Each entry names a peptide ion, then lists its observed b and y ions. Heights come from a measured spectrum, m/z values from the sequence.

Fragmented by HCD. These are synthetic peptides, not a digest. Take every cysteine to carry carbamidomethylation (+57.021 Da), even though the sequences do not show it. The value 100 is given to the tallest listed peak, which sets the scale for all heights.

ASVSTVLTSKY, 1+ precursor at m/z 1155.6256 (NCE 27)
258.14 6 b_3
310.18 15 y_2
345.18 7 b_4
397.21 18 y_3
446.22 20 b_5
498.26 65 y_4
545.29 52 b_6
611.34 100 y_5
658.38 33 b_7
710.41 28 y_6
759.42 28 b_8
811.46 13 y_7
846.46 11 b_9
898.49 26 y_8
974.55 30 b_10
997.56 9 y_9

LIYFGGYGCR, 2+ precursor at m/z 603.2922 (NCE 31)
175.12 3 y_1
227.18 34 b_2
390.24 8 b_3
392.17 5 y_3
408.68 3 y_7^2
490.21 3 y_8^2
555.23 4 y_4
612.26 10 y_5
669.28 67 y_6
816.35 55 y_7
979.41 100 y_8
1092.49 5 y_9

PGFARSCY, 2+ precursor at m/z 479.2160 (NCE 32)
155.08 18 b_2
182.08 7 y_1
302.15 3 b_3
342.11 2 y_2
388.68 2 b_7^2
429.14 1 y_3
529.29 2 b_5
585.24 5 y_4
616.32 1 b_6
656.28 19 y_5
776.35 2 b_7
803.35 28 y_6
860.37 100 y_7

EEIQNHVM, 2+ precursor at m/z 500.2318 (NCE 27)
150.06 32 y_1
249.13 8 y_2
259.09 57 b_2
314.65 16 y_5^2
371.19 57 y_6^2
372.18 5 b_3
376.17 3 b_6^2
386.19 30 y_3
425.71 1 b_7^2
500.24 95 b_4
628.29 100 y_5
741.37 74 y_6
751.34 8 b_6
850.41 3 b_7
870.41 6 y_7

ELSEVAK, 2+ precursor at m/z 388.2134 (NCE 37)
147.11 66 y_1
218.15 100 y_2
243.13 1 b_2
317.22 47 y_3
330.17 2 b_3
446.26 11 y_4
533.29 46 y_5
646.38 2 y_6

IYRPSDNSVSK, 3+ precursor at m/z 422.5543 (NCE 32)
147.11 26 y_1
234.14 65 y_2
277.15 2 b_2
333.21 8 y_3
417.20 3 y_8^2
420.25 8 y_4
433.26 3 b_3
495.25 19 y_9^2
534.29 9 y_5
576.79 100 y_10^2
649.32 2 y_6
732.37 8 b_6
736.35 2 y_7
833.40 11 y_8
846.41 2 b_7
933.44 2 b_8

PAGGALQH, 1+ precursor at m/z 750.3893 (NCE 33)
156.08 57 y_1
169.10 10 b_2
226.12 10 b_3
283.14 23 b_4
284.14 17 y_2
354.18 100 b_5
397.22 27 y_3
467.26 66 b_6
468.26 9 y_4
582.30 27 y_6
595.32 56 b_7
653.34 16 y_7

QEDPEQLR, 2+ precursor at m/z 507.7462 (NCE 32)
175.12 11 y_1
258.11 4 b_2
288.20 12 y_2
321.68 47 y_5^2
373.14 2 b_3
379.20 3 y_6^2
416.26 21 y_3
545.30 20 y_4
642.36 100 y_5
757.38 26 y_6
886.43 6 y_7

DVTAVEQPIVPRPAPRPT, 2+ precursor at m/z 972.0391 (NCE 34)
215.10 25 b_2
217.12 11 y_2
316.15 36 b_3
387.19 69 b_4
470.27 12 y_4
486.26 39 b_5
495.80 8 y_9^2
600.86 33 y_11^2
615.30 15 b_6
638.36 34 y_6
664.89 100 y_12^2
729.41 7 y_13^2
743.36 7 b_7
778.95 6 y_14^2
814.47 11 y_15^2
863.98 35 b_16^2
864.99 30 y_16^2
891.52 16 y_8
912.51 7 b_17^2
914.53 66 y_17^2
1200.72 14 y_11

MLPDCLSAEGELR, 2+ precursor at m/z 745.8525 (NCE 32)
175.12 9 y_1
245.13 14 b_2
288.20 18 y_2
417.25 2 y_3
474.27 22 y_4
517.75 4 y_9^2
603.31 15 y_5
617.24 2 b_5
623.79 100 y_11^2
674.35 29 y_6
680.33 6 y_12^2
761.38 85 y_7
874.46 30 y_8
1017.44 2 b_9
1034.49 38 y_9
1149.52 31 y_10
1246.57 63 y_11